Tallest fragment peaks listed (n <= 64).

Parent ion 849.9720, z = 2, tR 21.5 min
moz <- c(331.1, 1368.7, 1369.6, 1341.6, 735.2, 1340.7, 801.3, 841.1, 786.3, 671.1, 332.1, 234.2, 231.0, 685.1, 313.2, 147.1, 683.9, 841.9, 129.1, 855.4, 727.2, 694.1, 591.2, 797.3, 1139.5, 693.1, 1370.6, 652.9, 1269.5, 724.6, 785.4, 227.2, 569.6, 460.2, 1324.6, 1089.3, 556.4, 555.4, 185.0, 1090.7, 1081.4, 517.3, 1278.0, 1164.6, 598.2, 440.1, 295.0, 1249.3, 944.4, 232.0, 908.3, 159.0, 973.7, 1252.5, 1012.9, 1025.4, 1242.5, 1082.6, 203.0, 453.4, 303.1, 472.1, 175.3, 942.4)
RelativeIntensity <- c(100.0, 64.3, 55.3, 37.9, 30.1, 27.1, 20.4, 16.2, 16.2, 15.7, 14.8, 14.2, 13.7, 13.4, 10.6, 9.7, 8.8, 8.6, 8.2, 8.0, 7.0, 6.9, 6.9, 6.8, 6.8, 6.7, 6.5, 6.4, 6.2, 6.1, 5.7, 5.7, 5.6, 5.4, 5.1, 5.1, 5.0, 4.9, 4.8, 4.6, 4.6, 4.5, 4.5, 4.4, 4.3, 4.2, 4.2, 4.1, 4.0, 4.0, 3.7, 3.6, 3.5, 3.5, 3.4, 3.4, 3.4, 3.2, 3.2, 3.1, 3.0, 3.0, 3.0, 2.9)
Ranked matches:
1. TELNLRKPETSVPSK [high]
Modifications: none; Formula: C73H127N21O25; Calculated monoisotopic mass: 1697.9312 Da; Explained intensity: 58%; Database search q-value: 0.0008; Precursor neutral mass: 1697.929 Da
Marked peaks: 129.1 [y1-H2O] | 147.1 [y1] | 203.0 [a2] | 231.0 [b2] | 234.2 [y2] | 313.2 [y3-H2O] | 331.1 [y3] | 440.1 [b4-H2O] | 517.3 [y5] | 685.1 [b12²⁺] | 727.2 [b6] | 735.2 [y13²⁺] | 841.1 [parent-H2O²⁺] | 855.4 [b7] | 1081.4 [b9] | 1082.6 [b9 13C] | 1164.6 [b10-H2O] | 1269.5 [b11] | 1340.7 [a12] | 1368.7 [b12] | 1369.6 [b12 13C]

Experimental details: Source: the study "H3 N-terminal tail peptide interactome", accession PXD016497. The sample was obtained from Xenopus laevis. Conditions of this sample: material: egg extract; extract: biotinylated H3.3 N-terminal tail peptide pull-down, streptavidin beads. The peptides result from digestion with trypsin. The mass spectrometer used was Orbitrap Fusion, with HCD as the fragmentation method. Low-resolution MS/MS; allow 0.5 m/z on fragment masses.